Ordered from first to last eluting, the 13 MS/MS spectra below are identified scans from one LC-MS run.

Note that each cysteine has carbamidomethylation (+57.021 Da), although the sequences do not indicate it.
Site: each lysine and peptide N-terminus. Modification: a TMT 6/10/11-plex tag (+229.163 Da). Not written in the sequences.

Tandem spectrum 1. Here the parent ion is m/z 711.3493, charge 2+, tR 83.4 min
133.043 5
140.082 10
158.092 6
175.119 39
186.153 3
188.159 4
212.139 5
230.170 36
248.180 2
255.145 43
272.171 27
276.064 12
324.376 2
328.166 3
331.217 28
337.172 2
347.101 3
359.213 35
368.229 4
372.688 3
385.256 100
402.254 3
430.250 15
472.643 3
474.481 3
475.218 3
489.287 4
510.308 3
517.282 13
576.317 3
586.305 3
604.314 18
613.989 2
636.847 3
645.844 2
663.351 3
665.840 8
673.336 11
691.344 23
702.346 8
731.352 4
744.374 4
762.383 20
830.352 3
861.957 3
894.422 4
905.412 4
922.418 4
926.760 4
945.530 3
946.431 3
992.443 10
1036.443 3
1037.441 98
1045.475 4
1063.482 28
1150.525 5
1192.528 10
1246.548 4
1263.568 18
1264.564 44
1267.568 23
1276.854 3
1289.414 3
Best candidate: EASSSACDLPR
Estimated confidence: 0.99
What each peak is: y1 = 175.119; y2 = 272.171; y3 = 385.256; y6 = 731.352; y8 = 905.412; y9 = 992.443; y10 = 1063.482; b1 = 359.213; b2 = 430.250; b3 = 517.282; b4 = 604.314; b5 = 691.344; b6 = 762.383; b7 = 922.418; b8 = 1037.441; b9 = 1150.525; y1-NH3 = 158.092; y2-NH3 = 255.145; y3-NH3 = 368.229; y10-H2O = 1045.475; b4-H2O = 586.305; b5-H2O = 673.336; b6-H2O = 744.374; a1 = 331.217; a2 = 402.254; a3 = 489.287; a4 = 576.317; a5 = 663.351; a7 = 894.422; p-H2O++ = 702.346; int(CD) = 276.064; int(ACD) = 347.101; C(cam) immonium = 133.043; tag ion = 230.170

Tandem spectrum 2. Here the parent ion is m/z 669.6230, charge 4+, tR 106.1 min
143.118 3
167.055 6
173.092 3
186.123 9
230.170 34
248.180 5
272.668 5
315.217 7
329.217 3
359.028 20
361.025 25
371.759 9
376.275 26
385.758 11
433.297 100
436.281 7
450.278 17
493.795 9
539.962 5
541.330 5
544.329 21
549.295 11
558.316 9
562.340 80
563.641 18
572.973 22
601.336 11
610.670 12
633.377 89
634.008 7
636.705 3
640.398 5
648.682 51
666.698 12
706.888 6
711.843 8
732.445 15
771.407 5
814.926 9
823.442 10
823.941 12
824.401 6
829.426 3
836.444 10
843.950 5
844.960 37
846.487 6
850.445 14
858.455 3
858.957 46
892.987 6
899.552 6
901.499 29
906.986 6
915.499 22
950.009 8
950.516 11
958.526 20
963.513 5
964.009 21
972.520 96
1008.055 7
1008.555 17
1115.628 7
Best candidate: RATVLESEGTRESAINVAEGK
Estimated confidence: 0.99
What each peak is: y1 = 376.275; y2 = 433.297; y3 = 562.340; y4 = 633.377; y5 = 732.445; y6 = 846.487; b4++ = 329.217; b5++ = 385.758; b6 = 899.552; b6++ = 450.278; b7++ = 493.795; b8 = 1115.628; b8++ = 558.316; b13++ = 823.442; b13+++ = 549.295; b14++ = 858.957; b14+++ = 572.973; b15++ = 915.499; b15+++ = 610.670; b16++ = 972.520; b16+++ = 648.682; y3-H2O = 544.329; y3-H2O++ = 272.668; y14-H2O++ = 836.444; b3-NH3 = 541.330; b4-NH3 = 640.398; b11-NH3++ = 706.888; b12-NH3++ = 771.407; b13-NH3++ = 814.926; b14-NH3++ = 850.445; b15-NH3++ = 906.986; b16-H2O++ = 963.513; b16-NH3++ = 964.009; int(AT) = 173.092; tag ion = 230.170; b13++ 13C = 823.941

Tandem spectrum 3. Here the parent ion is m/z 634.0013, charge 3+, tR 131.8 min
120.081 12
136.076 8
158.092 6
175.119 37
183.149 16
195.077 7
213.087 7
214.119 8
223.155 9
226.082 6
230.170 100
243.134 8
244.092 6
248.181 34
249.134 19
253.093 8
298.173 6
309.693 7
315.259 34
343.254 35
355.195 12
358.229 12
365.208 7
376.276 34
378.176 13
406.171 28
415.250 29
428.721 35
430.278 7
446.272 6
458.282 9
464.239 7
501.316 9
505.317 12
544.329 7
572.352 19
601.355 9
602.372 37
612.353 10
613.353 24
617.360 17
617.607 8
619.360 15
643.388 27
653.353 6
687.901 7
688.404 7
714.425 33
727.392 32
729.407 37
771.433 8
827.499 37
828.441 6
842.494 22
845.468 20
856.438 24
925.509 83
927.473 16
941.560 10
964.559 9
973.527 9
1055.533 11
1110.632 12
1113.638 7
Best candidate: QGPTNEAQMAAAAALAR
Estimated confidence: 0.99
What each peak is: y1 = 175.119; y4 = 430.278; y5 = 501.316; y6 = 572.352; y7 = 643.388; y8 = 714.425; y9 = 845.468; y10 = 973.527; b1 = 358.229; b2 = 415.250; b4 = 613.353; b5 = 727.392; b6 = 856.438; b7 = 927.473; b8 = 1055.533; y1-NH3 = 158.092; y9-NH3 = 828.441; int(AAA) = 214.119; tag ion = 230.170

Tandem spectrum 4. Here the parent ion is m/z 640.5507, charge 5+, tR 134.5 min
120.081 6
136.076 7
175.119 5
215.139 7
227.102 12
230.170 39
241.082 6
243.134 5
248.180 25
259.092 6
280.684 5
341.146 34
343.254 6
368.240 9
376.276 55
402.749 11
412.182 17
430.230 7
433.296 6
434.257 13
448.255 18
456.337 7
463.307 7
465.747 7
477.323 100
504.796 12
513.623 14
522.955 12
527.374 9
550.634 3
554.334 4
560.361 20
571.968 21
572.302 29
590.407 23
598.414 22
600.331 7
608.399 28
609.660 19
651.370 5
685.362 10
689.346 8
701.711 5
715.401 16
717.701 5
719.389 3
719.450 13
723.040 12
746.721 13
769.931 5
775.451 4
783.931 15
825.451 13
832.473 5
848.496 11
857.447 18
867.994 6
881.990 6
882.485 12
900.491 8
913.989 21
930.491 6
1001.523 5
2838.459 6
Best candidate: LLAAHCIVGHQHM(ox)IPENALEEITK
Estimated confidence: 0.99
What each peak is: y1 = 376.276; y2 = 477.323; y3 = 590.407; y4 = 719.450; y5 = 848.496; b1 = 343.254; b2 = 456.337; b3 = 527.374; b4 = 598.414; b5++ = 368.240; b6++ = 448.255; b7++ = 504.796; b8++ = 554.334; b10++ = 651.370; b11++ = 715.401; b12++ = 783.931; b12+++ = 522.955; b13++ = 857.447; b13+++ = 571.968; b14++ = 913.989; b14+++ = 609.660; b17+++ = 723.040; b18+++ = 746.721; y23-H2O = 2838.459; int(IT) = 215.139; int(PE) = 227.102; int(EE-H2O) = 241.082; int(LE) = 243.134; int(EE) = 259.092; int(PEN) = 341.146; int(PENA) = 412.182; tag ion = 230.170; b13+++ 13C = 572.302

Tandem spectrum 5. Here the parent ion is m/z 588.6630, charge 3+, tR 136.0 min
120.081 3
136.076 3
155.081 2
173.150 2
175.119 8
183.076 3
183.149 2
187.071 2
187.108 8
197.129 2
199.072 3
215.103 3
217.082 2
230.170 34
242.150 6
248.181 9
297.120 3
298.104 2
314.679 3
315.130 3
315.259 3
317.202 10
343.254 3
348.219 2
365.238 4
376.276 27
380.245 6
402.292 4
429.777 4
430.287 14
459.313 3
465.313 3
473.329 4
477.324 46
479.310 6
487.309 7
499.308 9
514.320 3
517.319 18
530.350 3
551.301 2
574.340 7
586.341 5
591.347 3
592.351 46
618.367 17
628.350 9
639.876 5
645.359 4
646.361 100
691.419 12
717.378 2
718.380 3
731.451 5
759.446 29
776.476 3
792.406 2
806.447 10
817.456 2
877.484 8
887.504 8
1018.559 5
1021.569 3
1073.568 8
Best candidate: SISELQADVDTK
Estimated confidence: 0.99
What each peak is: y1 = 376.276; y2 = 477.324; y3 = 592.351; y4 = 691.419; y5 = 806.447; y6 = 877.484; b1 = 317.202; b2 = 430.287; b3 = 517.319; b4 = 646.361; b5 = 759.446; b6 = 887.504; b8 = 1073.568; y2-H2O = 459.313; y3-H2O = 574.340; y8-NH3++ = 551.301; b3-H2O = 499.308; b4-H2O = 628.350; a2 = 402.292; a4 = 618.367; a5 = 731.451; int(AD) = 187.071; int(DV-CO) = 187.108; int(SE-H2O) = 199.072; int(DV) = 215.103; int(SE) = 217.082; int(LQ) = 242.150; int(QAD) = 315.130; tag ion = 230.170

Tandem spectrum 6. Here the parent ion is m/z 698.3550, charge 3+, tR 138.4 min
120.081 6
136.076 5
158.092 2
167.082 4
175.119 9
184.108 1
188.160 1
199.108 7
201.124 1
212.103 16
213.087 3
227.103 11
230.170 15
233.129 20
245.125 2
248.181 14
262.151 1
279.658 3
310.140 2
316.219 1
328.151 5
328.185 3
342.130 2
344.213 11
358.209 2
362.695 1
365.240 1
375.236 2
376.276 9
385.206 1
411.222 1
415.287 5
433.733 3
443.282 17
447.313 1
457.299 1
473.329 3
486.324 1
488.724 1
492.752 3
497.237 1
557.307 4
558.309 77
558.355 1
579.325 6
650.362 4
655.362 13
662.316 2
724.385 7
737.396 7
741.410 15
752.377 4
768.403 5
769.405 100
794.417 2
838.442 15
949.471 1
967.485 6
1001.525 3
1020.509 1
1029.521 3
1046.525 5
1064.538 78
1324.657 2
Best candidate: NVDPNPYPETSAGFLSR
Estimated confidence: 0.99
What each peak is: y1 = 175.119; y2 = 262.151; y3 = 375.236; y5 = 579.325; y6 = 650.362; y7 = 737.396; y8 = 838.442; y9 = 967.485; y10 = 1064.538; y12 = 1324.657; b1 = 344.213; b2 = 443.282; b3 = 558.309; b4 = 655.362; b5 = 769.405; b7 = 1029.521; y1-NH3 = 158.092; y2-NH3 = 245.125; y3-NH3 = 358.209; y9-H2O = 949.471; y10-H2O = 1046.525; b5-NH3 = 752.377; a1 = 316.219; a2 = 415.287; a5 = 741.410; a7 = 1001.525; int(PN-CO) = 184.108; int(PE-CO) = 199.108; int(LS) = 201.124; int(PN) = 212.103; int(DP) = 213.087; int(PE) = 227.103; int(PET-H2O) = 310.140; int(PET) = 328.151; F immonium = 120.081; Y immonium = 136.076; tag ion = 230.170

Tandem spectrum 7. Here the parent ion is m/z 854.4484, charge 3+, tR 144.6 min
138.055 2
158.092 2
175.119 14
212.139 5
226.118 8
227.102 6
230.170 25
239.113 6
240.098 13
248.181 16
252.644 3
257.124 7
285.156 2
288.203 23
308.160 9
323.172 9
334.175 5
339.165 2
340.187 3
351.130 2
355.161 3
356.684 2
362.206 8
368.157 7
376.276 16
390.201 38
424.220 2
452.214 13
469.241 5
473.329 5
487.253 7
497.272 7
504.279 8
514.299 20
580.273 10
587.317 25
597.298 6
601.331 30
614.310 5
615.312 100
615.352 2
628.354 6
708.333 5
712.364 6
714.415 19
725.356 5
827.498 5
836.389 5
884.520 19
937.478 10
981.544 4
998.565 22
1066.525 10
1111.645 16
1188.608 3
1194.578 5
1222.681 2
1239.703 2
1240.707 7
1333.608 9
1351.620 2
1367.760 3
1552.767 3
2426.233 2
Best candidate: CPQPPQEQQQLNGLISPELR
Estimated confidence: 0.99
What each peak is: y1 = 175.119; y2 = 288.203; y4 = 514.299; y5 = 601.331; y6 = 714.415; y7 = 827.498; y8 = 884.520; y9 = 998.565; y10 = 1111.645; y11 = 1239.703; y12 = 1367.760; b1 = 390.201; b2 = 487.253; b3 = 615.312; b4 = 712.364; b6 = 937.478; b7 = 1066.525; b8 = 1194.578; y1-NH3 = 158.092; y4-NH3 = 497.272; y9-NH3 = 981.544; y11-NH3 = 1222.681; b2-H2O = 469.241; b3-H2O = 597.298; a1 = 362.206; a3 = 587.317; int(PQ) = 226.118; int(PE) = 227.102; int(QQ) = 257.124; int(LNG) = 285.156; int(PQP) = 323.172; int(PEL) = 340.187; int(PQE) = 355.161; int(PPQE) = 452.214; int(PPQEQ) = 580.273; int(PPQEQQ) = 708.333; tag ion = 230.170

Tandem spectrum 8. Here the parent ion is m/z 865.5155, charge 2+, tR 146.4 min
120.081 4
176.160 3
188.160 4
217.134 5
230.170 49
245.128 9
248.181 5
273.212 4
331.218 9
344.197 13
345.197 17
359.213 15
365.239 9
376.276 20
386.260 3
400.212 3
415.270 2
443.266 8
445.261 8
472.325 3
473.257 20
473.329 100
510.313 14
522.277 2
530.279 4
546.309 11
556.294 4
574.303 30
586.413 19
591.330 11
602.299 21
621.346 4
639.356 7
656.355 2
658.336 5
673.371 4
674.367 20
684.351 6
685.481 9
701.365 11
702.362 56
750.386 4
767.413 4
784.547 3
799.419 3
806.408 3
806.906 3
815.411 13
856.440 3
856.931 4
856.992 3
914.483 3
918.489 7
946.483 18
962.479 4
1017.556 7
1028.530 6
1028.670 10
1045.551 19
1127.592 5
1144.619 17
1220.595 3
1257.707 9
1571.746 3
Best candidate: ENTQPFVVLPK
Estimated confidence: 0.99
What each peak is: y1 = 376.276; y2 = 473.329; y3 = 586.413; y4 = 685.481; y5 = 784.547; y7 = 1028.670; b1 = 359.213; b2 = 473.257; b3 = 574.303; b4 = 702.362; b5 = 799.419; b6 = 946.483; b7 = 1045.551; b8 = 1144.619; b9 = 1257.707; b3-H2O = 556.294; b4-H2O = 684.351; b7-NH3 = 1028.530; b8-NH3 = 1127.592; a1 = 331.218; a2 = 445.261; a3 = 546.309; a4 = 674.367; a6 = 918.489; a7 = 1017.556; int(PF-CO) = 217.134; int(PF) = 245.128; int(PFV) = 344.197; int(PFVV) = 443.266; F immonium = 120.081; tag ion = 230.170

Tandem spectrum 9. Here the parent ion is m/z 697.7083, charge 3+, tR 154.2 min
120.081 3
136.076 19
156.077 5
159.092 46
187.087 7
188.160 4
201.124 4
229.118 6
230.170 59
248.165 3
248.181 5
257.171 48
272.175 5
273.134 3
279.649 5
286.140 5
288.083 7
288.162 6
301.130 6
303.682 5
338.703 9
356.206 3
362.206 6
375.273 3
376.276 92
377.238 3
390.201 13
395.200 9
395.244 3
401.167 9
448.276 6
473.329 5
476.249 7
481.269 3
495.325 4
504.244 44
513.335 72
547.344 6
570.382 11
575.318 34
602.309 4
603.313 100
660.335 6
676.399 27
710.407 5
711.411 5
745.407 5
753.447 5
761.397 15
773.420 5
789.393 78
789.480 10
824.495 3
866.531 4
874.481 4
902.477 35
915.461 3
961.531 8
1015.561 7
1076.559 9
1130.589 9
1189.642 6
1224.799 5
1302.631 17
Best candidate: CNVWILDGDLYHK
Estimated confidence: 0.99
What each peak is: y1 = 376.276; y2 = 513.335; y2++ = 257.171; y3 = 676.399; y3++ = 338.703; y4 = 789.480; y4++ = 395.244; y6 = 961.531; y6++ = 481.269; y7 = 1076.559; y8 = 1189.642; b1 = 390.201; b2 = 504.244; b3 = 603.313; b4 = 789.393; b5 = 902.477; b6 = 1015.561; b7 = 1130.589; b9 = 1302.631; y2-H2O = 495.325; a1 = 362.206; a2 = 476.249; a3 = 575.318; a4 = 761.397; a5 = 874.481; int(LD-CO) = 201.124; int(LD) = 229.118; int(YH-CO) = 273.134; int(LDG) = 286.140; int(DGD) = 288.083; int(YH) = 301.130; int(LDGD) = 401.167; Y immonium = 136.076; W immonium = 159.092; tag ion = 230.170

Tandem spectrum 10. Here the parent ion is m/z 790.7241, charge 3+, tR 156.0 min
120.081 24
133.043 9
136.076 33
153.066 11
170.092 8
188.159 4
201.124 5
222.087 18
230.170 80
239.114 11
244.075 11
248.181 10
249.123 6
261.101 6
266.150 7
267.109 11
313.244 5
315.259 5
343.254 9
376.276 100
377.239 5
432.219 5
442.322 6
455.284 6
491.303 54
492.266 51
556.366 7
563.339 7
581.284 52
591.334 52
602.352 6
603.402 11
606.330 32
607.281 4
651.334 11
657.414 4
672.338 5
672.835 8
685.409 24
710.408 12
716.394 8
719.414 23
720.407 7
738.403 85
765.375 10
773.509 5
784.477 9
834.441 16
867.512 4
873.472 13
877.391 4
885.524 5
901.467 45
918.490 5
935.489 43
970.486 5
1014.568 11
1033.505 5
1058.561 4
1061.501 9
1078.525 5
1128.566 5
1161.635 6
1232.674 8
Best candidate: FDVFYCM(ox)NITDIDDK
Estimated confidence: 0.90
What each peak is: y1 = 376.276; y2 = 491.303; y3 = 606.330; y4 = 719.414; y5 = 834.441; y6 = 935.489; b1 = 377.239; b2 = 492.266; b3 = 591.334; b4 = 738.403; b5 = 901.467; b6 = 1061.501; a3 = 563.339; a4 = 710.408; a5 = 873.472; a6 = 1033.505; F immonium = 120.081; C(cam) immonium = 133.043; Y immonium = 136.076; tag ion = 230.170

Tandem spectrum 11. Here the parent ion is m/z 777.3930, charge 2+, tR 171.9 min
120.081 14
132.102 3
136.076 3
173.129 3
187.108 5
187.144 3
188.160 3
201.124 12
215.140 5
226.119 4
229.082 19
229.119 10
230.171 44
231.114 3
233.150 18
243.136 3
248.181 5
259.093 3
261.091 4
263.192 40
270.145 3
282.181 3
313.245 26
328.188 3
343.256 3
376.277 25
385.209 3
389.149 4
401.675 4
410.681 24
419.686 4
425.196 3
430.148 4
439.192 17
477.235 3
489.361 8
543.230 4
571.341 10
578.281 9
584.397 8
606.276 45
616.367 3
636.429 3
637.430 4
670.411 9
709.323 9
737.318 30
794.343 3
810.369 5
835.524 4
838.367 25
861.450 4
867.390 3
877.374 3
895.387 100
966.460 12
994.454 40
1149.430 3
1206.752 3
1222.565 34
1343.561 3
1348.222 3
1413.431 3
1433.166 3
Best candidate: SCEMTGVLDVTL
Estimated confidence: 0.99
What each peak is: y1 = 132.102; y2 = 233.150; b2 = 477.235; b3 = 606.276; b4 = 737.318; b5 = 838.367; b6 = 895.387; b7 = 994.454; b9 = 1222.565; y2-H2O = 215.140; b6-H2O = 877.374; a3 = 578.281; a4 = 709.323; a5 = 810.369; a6 = 867.390; a7 = 966.460; int(VT-CO) = 173.129; int(VT) = 201.124; int(LD) = 229.119; int(EM) = 261.091; int(VLD) = 328.188; int(GVLD) = 385.209; tag ion = 230.171

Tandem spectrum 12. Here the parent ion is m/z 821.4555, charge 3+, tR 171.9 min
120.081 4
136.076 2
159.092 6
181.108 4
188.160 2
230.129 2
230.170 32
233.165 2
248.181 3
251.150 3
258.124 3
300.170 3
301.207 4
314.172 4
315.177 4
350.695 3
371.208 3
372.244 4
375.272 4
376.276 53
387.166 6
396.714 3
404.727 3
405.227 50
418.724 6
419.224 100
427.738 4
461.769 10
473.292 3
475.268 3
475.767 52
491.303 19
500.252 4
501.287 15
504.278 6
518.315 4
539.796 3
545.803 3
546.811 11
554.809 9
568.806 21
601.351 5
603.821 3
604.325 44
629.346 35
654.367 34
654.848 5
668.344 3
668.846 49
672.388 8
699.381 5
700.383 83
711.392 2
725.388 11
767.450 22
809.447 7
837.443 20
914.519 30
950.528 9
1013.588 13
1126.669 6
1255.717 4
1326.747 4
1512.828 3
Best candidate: AAEQAHLWAELVFLYDK
Estimated confidence: 0.99
What each peak is: y1 = 376.276; y2 = 491.303; y3 = 654.367; y4 = 767.450; y5 = 914.519; y6 = 1013.588; y7 = 1126.669; y8 = 1255.717; y9 = 1326.747; y10 = 1512.828; b1 = 301.207; b2 = 372.244; b3 = 501.287; b4 = 629.346; b5 = 700.383; b6 = 837.443; b6++ = 419.224; b7 = 950.528; b7++ = 475.767; b8++ = 568.806; b9++ = 604.325; b10++ = 668.846; b11++ = 725.388; a3 = 473.292; a4 = 601.351; a5 = 672.388; a6 = 809.447; int(WA-CO) = 230.129; int(HL) = 251.150; int(WA) = 258.124; int(LW) = 300.170; int(AEL) = 314.172; int(LWA) = 371.208; int(WAE) = 387.166; int(LWAE) = 500.252; F immonium = 120.081; Y immonium = 136.076; W immonium = 159.092; tag ion = 230.170

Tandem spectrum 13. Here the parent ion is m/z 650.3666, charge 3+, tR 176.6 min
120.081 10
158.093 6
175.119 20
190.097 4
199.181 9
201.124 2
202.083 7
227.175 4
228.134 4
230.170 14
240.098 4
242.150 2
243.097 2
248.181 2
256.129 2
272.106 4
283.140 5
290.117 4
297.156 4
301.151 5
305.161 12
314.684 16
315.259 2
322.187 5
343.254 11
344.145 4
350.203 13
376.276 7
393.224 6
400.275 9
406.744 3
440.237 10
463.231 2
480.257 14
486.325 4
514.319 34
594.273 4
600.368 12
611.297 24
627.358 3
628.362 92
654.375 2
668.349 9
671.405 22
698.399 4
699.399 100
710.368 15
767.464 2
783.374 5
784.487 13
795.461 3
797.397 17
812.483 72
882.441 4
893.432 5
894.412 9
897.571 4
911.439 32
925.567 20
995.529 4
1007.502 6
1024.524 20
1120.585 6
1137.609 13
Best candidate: LGNNALLLNSVMSAFR
Estimated confidence: 0.99
What each peak is: y1 = 175.119; y2 = 322.187; y3 = 393.224; y4 = 480.257; y5 = 611.297; y6 = 710.368; y7 = 797.397; y8 = 911.439; y9 = 1024.524; y10 = 1137.609; b1 = 343.254; b2 = 400.275; b3 = 514.319; b4 = 628.362; b5 = 699.399; b6 = 812.483; b7 = 925.567; y1-NH3 = 158.093; y2-NH3 = 305.161; y4-NH3 = 463.231; y5-NH3 = 594.273; y8-H2O = 893.432; y8-NH3 = 894.412; y9-NH3 = 1007.502; y10-NH3 = 1120.585; b6-NH3 = 795.461; a1 = 315.259; a3 = 486.325; a4 = 600.368; a5 = 671.405; a6 = 784.487; a7 = 897.571; int(LL-CO) = 199.181; int(NS) = 202.083; int(LL) = 227.175; int(LN) = 228.134; int(MSA-H2O) = 272.106; int(NSV-H2O) = 283.140; int(MSA) = 290.117; int(NSV) = 301.151; F immonium = 120.081; tag ion = 230.170

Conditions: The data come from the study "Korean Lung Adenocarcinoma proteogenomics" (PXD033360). Source species: Homo sapiens. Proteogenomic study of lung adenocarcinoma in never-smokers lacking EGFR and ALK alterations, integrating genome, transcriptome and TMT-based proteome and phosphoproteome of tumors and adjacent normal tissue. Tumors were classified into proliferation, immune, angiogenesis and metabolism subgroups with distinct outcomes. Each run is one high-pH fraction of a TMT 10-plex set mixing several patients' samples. Sample details: material: lung tissue; clinical group: never-smoker lung adenocarcinoma without EGFR or ALK alteration; extract: tryptic peptides, high-pH reversed-phase fraction, global proteome; fraction: 6. The protein sample was treated with trypsin for digestion. Instrument: Q Exactive, HCD.